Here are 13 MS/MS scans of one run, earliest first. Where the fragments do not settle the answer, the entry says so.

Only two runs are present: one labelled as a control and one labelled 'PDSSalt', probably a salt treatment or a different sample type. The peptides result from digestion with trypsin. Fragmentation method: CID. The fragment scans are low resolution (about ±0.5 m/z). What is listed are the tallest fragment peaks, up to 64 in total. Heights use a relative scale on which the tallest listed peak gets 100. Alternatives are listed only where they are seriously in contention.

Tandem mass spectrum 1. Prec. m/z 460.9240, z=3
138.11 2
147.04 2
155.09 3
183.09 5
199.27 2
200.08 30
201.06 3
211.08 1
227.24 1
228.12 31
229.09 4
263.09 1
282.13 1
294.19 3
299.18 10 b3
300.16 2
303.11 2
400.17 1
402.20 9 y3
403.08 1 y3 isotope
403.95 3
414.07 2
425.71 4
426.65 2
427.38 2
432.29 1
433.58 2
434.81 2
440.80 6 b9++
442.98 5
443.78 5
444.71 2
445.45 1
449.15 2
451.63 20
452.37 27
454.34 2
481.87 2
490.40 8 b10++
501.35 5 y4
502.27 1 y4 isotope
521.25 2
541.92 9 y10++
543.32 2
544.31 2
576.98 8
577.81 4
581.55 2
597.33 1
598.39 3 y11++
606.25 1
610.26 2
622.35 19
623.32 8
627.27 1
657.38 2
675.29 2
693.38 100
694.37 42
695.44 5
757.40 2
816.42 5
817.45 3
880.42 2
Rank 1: ANLPGAENLVVQR
Conf.: probable
Precursor mass error: -1.4 ppm
Cleavages seen: 4 of 12
Residues whose order the peaks leave open: A1-N2, P4-L9, V11-R13

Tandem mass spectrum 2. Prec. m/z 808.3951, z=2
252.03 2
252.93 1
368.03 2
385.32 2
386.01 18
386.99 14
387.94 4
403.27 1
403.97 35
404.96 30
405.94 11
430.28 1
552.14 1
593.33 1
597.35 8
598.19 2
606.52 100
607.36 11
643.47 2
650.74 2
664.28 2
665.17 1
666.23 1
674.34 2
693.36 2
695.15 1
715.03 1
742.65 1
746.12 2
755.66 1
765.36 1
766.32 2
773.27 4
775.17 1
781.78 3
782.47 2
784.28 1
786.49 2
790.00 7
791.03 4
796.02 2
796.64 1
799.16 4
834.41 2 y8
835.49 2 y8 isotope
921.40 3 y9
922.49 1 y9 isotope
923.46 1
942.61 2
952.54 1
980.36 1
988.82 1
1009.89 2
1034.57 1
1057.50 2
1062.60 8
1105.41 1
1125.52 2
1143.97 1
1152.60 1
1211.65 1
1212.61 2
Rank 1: FAEYAISGLAETSEK
Conf.: probable
Precursor mass error: -1.3 ppm
Cleavages seen: 2 of 14
Residues whose order the peaks leave open: F1-I6, G8-K15

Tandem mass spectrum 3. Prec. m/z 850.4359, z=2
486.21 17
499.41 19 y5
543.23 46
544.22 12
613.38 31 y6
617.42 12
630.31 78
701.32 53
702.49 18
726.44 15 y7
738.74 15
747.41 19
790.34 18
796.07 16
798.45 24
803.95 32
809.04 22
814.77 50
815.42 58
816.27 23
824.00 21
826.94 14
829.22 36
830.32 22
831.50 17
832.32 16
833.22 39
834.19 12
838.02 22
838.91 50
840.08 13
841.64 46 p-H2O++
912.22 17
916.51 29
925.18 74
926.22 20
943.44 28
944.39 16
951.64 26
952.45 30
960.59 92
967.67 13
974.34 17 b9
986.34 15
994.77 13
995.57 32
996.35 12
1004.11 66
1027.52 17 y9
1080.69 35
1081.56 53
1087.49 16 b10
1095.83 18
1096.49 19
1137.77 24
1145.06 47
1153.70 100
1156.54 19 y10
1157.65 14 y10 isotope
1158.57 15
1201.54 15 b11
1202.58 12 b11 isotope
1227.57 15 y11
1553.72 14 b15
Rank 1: SAVNTAEDWLNPAAIK
Conf.: probable
Precursor mass error: -0.3 ppm
Cleavages seen: 7 of 15
Residues whose order the peaks leave open: S1-T5, D8-W9, P12-I15

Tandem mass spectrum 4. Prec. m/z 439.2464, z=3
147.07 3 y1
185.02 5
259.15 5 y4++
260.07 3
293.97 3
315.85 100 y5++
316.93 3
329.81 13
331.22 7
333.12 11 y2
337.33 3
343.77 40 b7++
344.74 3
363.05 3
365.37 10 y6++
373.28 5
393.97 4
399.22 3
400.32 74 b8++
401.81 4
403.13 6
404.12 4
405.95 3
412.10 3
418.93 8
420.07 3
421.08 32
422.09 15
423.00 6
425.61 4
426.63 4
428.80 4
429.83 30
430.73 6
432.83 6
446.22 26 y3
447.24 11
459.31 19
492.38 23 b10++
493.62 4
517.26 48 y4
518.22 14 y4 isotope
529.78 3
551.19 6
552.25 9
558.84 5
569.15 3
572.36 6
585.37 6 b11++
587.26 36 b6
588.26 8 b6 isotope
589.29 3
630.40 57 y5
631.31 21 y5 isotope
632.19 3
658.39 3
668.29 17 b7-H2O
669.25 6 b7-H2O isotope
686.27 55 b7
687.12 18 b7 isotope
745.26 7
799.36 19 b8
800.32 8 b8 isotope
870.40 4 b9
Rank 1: ITADEGVLALWK
Conf.: secure
Precursor mass error: -0.7 ppm
Cleavages seen: 6 of 11
Residues whose order the peaks leave open: I1-G6

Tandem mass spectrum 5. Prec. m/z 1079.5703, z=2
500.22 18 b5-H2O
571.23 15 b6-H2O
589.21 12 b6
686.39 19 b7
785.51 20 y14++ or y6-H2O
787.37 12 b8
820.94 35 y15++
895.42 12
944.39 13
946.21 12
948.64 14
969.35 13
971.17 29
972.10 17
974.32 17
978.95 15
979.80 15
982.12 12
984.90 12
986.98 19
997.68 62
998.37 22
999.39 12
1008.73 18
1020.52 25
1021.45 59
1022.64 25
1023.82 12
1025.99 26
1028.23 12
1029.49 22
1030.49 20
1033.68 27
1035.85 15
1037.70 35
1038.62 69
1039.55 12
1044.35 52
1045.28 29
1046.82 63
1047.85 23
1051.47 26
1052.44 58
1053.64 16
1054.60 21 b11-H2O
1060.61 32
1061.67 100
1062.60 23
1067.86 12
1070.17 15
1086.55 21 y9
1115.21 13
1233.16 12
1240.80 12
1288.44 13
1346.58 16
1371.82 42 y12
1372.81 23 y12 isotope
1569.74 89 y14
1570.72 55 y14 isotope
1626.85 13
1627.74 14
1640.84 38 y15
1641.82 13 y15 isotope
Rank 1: SALFVAPTPGMPVSQIWTQK
Conf.: probable
Precursor mass error: -1.5 ppm
Cleavages seen: 5 of 19
Residues whose order the peaks leave open: S1-V5, P9-M11, P12-K20

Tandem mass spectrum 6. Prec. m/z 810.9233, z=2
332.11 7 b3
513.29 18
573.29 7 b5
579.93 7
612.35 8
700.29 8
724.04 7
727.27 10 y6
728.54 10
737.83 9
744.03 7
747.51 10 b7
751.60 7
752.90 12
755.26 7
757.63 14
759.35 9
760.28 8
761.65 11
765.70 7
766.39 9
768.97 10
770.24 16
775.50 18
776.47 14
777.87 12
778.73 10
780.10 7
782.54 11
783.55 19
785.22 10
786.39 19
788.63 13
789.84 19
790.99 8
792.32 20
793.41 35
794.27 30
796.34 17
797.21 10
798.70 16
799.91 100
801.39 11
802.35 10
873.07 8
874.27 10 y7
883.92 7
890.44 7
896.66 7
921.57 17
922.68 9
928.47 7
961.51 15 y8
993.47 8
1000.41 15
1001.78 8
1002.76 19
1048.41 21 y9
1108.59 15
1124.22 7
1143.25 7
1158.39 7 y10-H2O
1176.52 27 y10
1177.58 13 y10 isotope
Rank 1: FALIQSSFFSQFAK
Conf.: probable
Precursor mass error: -1.7 ppm
Cleavages seen: 6 of 13
Residues whose order the peaks leave open: F1-L3, F9-K14

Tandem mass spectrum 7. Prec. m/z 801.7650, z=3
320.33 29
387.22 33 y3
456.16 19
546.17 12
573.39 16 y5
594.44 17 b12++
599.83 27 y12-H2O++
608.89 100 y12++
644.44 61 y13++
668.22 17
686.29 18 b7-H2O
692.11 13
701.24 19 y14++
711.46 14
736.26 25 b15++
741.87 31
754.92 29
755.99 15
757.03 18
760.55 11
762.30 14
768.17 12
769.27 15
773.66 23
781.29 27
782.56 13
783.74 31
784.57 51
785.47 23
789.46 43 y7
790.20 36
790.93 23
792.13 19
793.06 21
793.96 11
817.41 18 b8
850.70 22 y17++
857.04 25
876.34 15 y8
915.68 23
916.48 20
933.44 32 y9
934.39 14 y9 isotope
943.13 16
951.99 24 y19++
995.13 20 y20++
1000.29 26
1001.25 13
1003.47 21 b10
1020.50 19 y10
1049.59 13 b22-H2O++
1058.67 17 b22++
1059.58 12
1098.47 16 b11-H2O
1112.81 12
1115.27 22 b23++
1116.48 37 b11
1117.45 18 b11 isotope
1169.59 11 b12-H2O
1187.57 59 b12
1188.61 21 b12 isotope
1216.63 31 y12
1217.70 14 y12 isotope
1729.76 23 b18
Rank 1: TSLISAMLGEIAPVSGSDTSVVIR
Conf.: uncertain
Other candidates: TSLISAMLGEIAPVSGSDTSVVLR (uncertain)
Leucine and isoleucine cannot be told apart here.

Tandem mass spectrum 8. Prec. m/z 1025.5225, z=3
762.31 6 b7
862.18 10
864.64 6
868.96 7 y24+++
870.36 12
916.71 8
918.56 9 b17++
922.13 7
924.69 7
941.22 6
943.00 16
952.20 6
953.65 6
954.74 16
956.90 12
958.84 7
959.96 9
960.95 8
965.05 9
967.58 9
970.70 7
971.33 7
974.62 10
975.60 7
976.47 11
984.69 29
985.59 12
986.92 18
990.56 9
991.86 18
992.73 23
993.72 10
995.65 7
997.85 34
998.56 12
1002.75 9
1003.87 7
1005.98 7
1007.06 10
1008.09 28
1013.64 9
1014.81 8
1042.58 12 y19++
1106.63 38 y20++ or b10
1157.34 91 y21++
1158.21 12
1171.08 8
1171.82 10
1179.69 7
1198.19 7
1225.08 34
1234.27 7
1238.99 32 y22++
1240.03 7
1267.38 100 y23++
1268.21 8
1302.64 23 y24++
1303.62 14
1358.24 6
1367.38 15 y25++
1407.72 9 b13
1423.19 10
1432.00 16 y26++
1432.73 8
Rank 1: VLEEAGYTQDSTLALEDFVTIIDHPGLK
Conf.: probable
Precursor mass error: -1.3 ppm
Cleavages seen: 9 of 27
Residues whose order the peaks leave open: V1-L2, T8-Q9, D10-L13, A14-D17, F18-K28

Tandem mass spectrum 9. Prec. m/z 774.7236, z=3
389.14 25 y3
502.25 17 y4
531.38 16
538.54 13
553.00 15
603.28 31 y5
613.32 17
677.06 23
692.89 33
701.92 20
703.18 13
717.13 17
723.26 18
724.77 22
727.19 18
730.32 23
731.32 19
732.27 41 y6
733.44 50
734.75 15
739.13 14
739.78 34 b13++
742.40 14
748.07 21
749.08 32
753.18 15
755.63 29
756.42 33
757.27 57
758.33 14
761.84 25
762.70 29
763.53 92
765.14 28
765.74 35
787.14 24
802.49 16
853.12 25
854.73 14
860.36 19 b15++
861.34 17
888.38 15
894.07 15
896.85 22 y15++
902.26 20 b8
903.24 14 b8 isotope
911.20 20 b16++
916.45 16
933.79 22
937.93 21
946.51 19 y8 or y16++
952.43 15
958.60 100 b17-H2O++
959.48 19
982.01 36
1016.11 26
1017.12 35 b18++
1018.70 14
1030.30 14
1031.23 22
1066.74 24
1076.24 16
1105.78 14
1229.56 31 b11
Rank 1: LMGEVENEDLVFTLETIVDR
Conf.: probable
Precursor mass error: +1.2 ppm
Cleavages seen: 9 of 19
Residues whose order the peaks leave open: L1-V5, E6-E8, D9-V11, F12-T13, D19-R20

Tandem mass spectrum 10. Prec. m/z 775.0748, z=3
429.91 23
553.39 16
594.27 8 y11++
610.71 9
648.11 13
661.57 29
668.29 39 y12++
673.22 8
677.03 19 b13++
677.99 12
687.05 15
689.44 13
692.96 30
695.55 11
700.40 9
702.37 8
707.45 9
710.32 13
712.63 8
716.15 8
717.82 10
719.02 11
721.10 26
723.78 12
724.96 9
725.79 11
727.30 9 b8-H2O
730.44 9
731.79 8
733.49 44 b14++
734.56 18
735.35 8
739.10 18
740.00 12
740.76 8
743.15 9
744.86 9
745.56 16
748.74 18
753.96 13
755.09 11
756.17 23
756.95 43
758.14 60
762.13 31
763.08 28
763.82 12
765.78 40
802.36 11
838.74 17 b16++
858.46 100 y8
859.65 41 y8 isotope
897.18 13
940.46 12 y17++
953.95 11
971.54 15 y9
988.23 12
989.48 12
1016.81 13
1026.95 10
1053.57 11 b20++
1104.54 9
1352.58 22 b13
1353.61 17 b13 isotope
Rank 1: EGSGILTSMLFSELPISELTAK
Conf.: probable
Precursor mass error: -0.1 ppm
Cleavages seen: 7 of 21
Residues whose order the peaks leave open: E1-I5, L6-L10, S12-E13, P15-I16, S17-T20, A21-K22

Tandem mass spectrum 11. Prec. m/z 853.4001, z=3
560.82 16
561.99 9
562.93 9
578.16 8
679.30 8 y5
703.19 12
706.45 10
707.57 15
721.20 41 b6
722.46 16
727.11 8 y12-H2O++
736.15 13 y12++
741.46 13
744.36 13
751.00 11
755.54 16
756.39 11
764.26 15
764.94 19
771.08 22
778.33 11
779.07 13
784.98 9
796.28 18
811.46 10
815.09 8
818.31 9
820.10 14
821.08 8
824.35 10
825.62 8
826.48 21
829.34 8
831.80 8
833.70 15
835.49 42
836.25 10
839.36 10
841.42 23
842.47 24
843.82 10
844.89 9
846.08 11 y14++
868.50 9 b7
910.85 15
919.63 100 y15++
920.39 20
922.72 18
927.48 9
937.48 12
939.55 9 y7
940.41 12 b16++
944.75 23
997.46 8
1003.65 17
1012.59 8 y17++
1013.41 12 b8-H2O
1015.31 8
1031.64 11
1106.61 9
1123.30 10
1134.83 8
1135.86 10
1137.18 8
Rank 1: YNEQSVFYGPFEGTFLEDFIR
Conf.: probable
Precursor mass error: -0.7 ppm
Cleavages seen: 6 of 20
Residues whose order the peaks leave open: Y1-Q4, S5-V6, Y8-G9, P10-T14, F15-L16, E17-R21

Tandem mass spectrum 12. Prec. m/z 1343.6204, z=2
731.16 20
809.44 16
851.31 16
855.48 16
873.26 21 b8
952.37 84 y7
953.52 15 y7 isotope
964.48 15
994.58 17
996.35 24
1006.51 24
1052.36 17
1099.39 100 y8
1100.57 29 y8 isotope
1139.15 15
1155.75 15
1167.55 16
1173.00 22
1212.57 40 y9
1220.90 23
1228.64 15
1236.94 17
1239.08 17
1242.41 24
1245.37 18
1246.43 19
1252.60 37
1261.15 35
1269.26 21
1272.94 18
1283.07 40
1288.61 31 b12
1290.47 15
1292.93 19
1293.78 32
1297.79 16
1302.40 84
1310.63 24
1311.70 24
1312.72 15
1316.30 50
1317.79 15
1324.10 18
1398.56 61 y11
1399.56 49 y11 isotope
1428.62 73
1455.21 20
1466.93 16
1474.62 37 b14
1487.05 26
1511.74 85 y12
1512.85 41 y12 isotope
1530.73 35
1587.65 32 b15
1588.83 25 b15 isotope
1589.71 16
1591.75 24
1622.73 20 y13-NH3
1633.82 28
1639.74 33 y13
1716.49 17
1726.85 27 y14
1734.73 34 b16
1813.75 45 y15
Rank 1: DLDSAEELSSQLGELFEEDQLYR
Conf.: probable
Precursor mass error: -1.2 ppm
Cleavages seen: 8 of 22
Residues whose order the peaks leave open: D1-L8, G13-E14, E17-R23

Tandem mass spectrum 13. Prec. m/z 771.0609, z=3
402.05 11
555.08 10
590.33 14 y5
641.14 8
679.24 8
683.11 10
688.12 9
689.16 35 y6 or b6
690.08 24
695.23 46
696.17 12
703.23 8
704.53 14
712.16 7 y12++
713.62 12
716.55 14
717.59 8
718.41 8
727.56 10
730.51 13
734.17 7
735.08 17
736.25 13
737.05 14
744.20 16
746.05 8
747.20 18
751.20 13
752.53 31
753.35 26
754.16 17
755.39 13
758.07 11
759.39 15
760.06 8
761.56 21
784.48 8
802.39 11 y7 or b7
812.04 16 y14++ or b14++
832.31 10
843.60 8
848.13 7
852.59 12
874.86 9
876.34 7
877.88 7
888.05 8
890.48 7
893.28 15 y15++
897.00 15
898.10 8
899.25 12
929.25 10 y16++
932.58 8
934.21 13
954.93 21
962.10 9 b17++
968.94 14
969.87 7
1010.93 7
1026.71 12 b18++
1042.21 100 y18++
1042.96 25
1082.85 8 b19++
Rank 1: DLPEAYLSTLYDQIVSNEIK
Conf.: probable
Precursor mass error: -1.0 ppm
Cleavages seen: 8 of 19
Residues whose order the peaks leave open: D1-L2, P3-E4, Y6-S8, T9-V15, S16-N17